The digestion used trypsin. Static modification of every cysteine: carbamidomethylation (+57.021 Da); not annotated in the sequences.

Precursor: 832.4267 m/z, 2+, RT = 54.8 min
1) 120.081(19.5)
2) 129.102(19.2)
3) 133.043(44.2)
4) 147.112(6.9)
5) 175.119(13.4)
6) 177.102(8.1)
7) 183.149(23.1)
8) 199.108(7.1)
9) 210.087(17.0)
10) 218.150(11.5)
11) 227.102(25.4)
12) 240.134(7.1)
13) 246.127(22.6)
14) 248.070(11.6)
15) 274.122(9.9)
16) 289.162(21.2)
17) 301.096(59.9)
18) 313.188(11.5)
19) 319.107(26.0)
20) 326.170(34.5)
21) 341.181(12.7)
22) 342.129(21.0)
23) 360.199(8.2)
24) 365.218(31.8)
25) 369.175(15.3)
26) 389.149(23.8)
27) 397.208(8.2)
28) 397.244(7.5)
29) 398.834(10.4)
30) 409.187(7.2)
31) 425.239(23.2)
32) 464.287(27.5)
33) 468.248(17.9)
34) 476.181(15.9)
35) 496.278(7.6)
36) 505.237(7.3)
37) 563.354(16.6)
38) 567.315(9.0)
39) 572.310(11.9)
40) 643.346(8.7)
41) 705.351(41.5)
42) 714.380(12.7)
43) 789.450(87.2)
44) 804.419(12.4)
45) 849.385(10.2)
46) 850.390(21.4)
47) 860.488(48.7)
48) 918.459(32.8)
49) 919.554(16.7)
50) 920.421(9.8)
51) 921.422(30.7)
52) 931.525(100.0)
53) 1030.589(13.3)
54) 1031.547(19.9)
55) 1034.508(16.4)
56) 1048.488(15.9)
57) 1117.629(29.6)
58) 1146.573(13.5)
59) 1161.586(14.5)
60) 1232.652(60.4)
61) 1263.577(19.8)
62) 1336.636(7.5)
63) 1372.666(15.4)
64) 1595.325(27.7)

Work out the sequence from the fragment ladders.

The precursor m/z of 832.4267 at charge 2+ translates to a neutral mass of 1662.839 Da.

Starting from water plus a proton (19.018), the y series reads from the C-terminus:
y1 147.112: +128.094 = K
y2 218.150: +71.038 = A
y3 365.218: +147.068 = F
y4 464.287: +99.069 = V
y5 563.354: +99.067 = V
y7 789.450: +226.096 = maybe E + P; order not shown
y8 860.488: +71.038 = A
y9 931.525: +71.037 = A
y10 1030.589: +99.064 = V
y11 1117.629: +87.040 = S
y12 1232.652: +115.023 = D
Last y ion to MH+: 431.19 = a gap, not read here

These steps get as far as [431.19]DSVAA[226.096]VVFAK, leaving the gaps open.

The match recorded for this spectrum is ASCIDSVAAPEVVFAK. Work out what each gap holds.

431.19 = ASC[Carbamidomethyl]I (calculated 431.184)
226.096 = PE (calculated 226.095)
The whole peptide comes to 1662.829 Da, against 1662.839 measured.

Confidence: 90%
What each peak is:
  147.112 y1
  218.150 y2
  365.218 y3
  464.287 y4
  563.354 y5
  789.450 y7
  860.488 y8
  931.525 y9
  1030.589 y10
  1117.629 y11
  1232.652 y12
  319.107 b3
  129.102 y1-H2O
  301.096 b3-H2O
  240.134 internal-AAP
  326.170 internal-PEV
  369.175 internal-AAPE
  389.149 internal-CID
  397.208 internal-APEV
  425.239 internal-PEVV
  476.181 internal-SCID
  572.310 internal-PEVVF
  643.346 internal-PEVVFA
  120.081 immonium F
  133.043 immonium C(cam)